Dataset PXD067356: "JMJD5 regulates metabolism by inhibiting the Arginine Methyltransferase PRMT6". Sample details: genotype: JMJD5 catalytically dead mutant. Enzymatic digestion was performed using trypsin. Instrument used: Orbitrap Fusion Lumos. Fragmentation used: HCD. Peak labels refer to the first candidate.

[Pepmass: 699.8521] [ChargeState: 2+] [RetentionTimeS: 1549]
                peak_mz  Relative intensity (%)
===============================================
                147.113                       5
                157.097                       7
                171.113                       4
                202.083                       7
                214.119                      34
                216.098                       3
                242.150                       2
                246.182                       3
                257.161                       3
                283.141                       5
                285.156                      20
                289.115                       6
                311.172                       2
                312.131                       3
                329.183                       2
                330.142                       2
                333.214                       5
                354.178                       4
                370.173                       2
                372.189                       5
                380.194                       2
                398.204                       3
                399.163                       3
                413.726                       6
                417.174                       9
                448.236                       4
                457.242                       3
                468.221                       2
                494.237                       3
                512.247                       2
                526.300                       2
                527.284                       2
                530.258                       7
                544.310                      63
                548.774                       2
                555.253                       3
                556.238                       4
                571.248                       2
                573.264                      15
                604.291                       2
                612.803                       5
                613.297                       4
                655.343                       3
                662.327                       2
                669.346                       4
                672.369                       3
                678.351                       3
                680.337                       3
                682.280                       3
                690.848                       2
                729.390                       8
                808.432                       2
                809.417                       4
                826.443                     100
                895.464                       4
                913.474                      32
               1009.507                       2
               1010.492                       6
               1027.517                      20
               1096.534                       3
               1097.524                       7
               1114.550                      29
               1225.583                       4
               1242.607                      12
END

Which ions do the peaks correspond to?
y1 at 147.11 | y2 at 246.18 | y3 at 333.21 | y5 at 544.31 | y6 at 672.37 | y7 at 729.39 | y8 at 826.44 | y8 2+ at 413.73 | y9 at 913.47 | y9 2+ at 457.24 | y10 at 1027.52 | y11 at 1114.55 | y13 at 1242.61 | b1 at 157.10 | b2 at 214.12 | b3 at 285.16 | b4 at 372.19 | b6 at 573.26 | y5-H2O at 526.30 | y5-NH3 at 527.28 | y6-NH3 at 655.34 | y8-H2O at 808.43 | y8-NH3 at 809.42 | y9-H2O at 895.46 | y9-H2O 2+ at 448.24 | y10-H2O at 1009.51 | y10-NH3 at 1010.49 | y11-H2O at 1096.53 | y11-NH3 at 1097.52 | y11-H2O 2+ at 548.77 | y13-NH3 at 1225.58 | y13-H2O 2+ at 612.80 | y13-NH3 2+ at 613.30 | b4-H2O at 354.18 | b5-H2O at 468.22 | b6-H2O at 555.25 | b6-NH3 at 556.24 | a3 at 257.16 | parent-H2O 2+ at 690.85 | SN internal at 202.08 | GAS internal at 216.10 | PGQ internal at 283.14 | SNS internal at 289.12 | GASN internal at 330.14 | SPGQ internal at 370.17 | PGQP internal at 380.19 | PNSV internal at 398.20 | PGQPN internal at 494.24

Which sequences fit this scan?
[+43.0058]-LGASNSPGQPNSVK
ID confidence: high, 90%

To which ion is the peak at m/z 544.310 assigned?
m/z 544.310 is labelled y5, which refers to the last 5 residues (PNSVK), charge 1+.

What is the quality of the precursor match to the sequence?
Computed m/z 699.8522, giving -0.2 ppm error.